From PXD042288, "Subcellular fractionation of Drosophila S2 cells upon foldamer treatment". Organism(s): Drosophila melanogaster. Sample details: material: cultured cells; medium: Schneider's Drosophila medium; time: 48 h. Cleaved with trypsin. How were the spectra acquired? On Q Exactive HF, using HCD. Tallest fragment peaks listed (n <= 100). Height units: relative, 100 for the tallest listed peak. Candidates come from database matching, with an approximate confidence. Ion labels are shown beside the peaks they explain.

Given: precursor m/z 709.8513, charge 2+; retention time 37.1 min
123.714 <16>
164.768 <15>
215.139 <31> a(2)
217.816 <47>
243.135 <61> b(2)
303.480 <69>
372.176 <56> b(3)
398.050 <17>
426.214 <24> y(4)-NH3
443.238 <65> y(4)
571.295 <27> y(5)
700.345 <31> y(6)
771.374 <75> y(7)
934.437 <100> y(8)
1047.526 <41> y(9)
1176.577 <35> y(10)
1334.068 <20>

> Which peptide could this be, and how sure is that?
LEELYAEQPGNR, 0.99

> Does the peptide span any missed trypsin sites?
No missed sites.

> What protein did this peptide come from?
Proteasome-associated protein ECM29 homolog (CG8858, Q9V677), residues 1467 to 1478.

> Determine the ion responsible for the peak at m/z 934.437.
m/z 934.437 is labelled y(8), which refers to the last 8 residues (YAEQPGNR), charge 1+.

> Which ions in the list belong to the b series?
b2 and b3.